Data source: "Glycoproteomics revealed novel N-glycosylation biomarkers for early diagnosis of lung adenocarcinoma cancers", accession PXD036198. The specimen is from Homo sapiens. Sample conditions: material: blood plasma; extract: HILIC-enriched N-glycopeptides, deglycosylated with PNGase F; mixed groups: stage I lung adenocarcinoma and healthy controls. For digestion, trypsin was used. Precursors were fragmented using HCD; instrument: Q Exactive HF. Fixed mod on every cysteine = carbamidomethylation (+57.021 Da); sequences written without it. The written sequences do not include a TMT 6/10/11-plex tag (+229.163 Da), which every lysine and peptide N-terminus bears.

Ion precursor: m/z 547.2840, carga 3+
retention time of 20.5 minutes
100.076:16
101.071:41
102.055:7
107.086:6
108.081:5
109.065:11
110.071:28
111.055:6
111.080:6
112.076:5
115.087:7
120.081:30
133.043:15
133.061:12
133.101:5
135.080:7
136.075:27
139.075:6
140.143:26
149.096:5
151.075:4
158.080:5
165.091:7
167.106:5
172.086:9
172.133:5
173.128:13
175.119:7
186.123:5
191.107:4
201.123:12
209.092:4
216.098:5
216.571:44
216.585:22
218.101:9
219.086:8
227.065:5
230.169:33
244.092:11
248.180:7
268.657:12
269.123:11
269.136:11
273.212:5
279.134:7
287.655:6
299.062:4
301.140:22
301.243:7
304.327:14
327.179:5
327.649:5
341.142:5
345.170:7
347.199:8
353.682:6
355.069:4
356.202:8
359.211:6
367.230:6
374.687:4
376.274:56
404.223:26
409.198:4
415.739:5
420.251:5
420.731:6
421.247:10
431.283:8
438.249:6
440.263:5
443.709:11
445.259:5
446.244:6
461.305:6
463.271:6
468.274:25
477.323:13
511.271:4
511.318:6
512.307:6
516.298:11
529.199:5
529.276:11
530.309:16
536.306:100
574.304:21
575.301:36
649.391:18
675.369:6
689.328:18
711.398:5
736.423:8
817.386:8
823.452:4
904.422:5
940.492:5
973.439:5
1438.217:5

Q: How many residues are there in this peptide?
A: Residues: 10.

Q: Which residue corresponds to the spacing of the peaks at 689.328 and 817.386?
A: Gap 128.058: glutamine (Q), residue mass 128.059.

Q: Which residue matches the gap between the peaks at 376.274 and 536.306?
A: Observed difference: 160.032. Matching residue: cysteine (C) with carbamidomethylation. Residue mass: 160.031.

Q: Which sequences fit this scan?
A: ESQDQSSLCK 99%

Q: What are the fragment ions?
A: immonium Q 101.071; immonium E 102.055; immonium C(cam) 133.043; whole tag 230.169; y2 2+ 268.657; b1 359.211; y1 376.274; b2 446.244; y2 536.306; b3 574.304; y3 649.391; b4 689.328; y4 736.423; b5 817.386; y5 823.452; b6 904.422; b7-H2O 973.439

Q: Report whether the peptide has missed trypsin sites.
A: No site was missed.

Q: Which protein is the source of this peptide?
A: Selenoprotein P (SELENOP, P49908), residues 20 to 29.

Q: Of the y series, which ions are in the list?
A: y1, y2, y3, y4 and y5.